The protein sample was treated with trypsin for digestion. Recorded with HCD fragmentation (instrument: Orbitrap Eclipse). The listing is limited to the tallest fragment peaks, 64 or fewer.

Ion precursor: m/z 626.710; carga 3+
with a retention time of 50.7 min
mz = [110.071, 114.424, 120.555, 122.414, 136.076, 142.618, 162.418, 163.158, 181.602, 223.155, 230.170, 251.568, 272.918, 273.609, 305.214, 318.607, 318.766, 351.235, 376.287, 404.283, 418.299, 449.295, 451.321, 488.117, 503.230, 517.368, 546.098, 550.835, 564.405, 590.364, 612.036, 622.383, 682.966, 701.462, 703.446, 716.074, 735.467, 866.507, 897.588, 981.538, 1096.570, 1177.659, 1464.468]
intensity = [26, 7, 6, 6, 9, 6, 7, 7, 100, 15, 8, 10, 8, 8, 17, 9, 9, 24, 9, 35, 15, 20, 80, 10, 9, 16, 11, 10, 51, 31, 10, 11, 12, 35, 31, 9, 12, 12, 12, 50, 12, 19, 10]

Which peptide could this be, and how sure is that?
1) (+304.21)-VWIYDPVHIK(+304.21) - 0.99

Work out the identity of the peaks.
y1 at 451.321 | y2 at 564.405 | y3 at 701.462 | y3^2 at 351.235 | y5 at 897.588 | y5^2 at 449.295 | b1 at 404.283 | b2 at 590.364 | b3 at 703.446 | b4 at 866.507 | b5 at 981.538 | b7 at 1177.659 | a1 at 376.287 | imm H at 110.071 | imm Y at 136.076 | cleaved tag at 305.214

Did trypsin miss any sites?
No missed sites.

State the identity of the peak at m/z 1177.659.
What appears at m/z 1177.659 is b7, namely the first 7 residues (VWIYDPV), charge 1+.